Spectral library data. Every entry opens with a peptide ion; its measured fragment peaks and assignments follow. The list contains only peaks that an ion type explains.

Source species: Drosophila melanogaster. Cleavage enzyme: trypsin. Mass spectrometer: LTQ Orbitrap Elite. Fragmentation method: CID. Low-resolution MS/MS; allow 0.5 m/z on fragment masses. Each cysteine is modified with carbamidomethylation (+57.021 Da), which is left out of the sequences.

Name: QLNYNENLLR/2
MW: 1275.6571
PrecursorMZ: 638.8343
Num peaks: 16
224.3 16 b2-H2O
242.3 12 b2
288.4 11 y2
338.4 7 b3-H2O
339.3 28 b3-NH3
461.4 7 y7²⁺
501.5 7 b4-H2O
502.3 11 b4-NH3
515.4 33 y4
644.5 13 y5
758.6 100 y6
921.7 44 y7
971.7 8 b8-H2O
1018.6 18 y8-NH3
1035.7 75 y8
1036.8 21 y8 13C
Probability: 99%